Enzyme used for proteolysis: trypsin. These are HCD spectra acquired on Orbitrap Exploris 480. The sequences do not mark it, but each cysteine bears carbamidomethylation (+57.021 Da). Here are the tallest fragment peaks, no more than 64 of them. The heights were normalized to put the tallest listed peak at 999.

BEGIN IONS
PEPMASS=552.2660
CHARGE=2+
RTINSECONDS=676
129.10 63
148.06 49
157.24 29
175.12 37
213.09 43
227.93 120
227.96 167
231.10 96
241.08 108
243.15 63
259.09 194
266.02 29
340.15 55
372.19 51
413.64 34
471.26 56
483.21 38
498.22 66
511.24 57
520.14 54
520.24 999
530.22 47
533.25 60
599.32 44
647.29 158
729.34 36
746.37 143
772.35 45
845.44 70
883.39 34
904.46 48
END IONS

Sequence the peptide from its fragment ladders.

Precursor m/z 552.2660, charge 2+, neutral mass 1102.517 Da.

From a start of water plus a proton (19.018), the y ions read from the C-terminal end:
y1 148.06: +129.04 = E
y(n) 533.25: +385.19 = unidentified residues
y(n) 647.29: +114.04 = N
y(n) 746.37: +99.08 = V
y(n) 845.44: +99.07 = V
Gap between the last y ion and the whole peptide (MH+): 258.08 = perhaps E + E

That gives <gap 258.08>VVN<gap 385.19>E; these steps do not settle the rest.

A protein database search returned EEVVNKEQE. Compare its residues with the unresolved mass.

258.08: EE, 258.085 by calculation
385.19: KEQ, 385.196 by calculation
Peptide mass: 1102.514 Da (calculated).

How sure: almost certain
Ions assigned: 148.06: y1 +E | 533.25: y4 +KEQ | 647.29: y5 +N | 746.37: y6 +V | 845.44: y7 +V | 259.09: b2 +EE | 729.34: y6-NH3 | 241.08: b2-H2O | 340.15: b3-H2O | 231.10: a2 | 372.19: int. NKE | 471.26: int. VNKE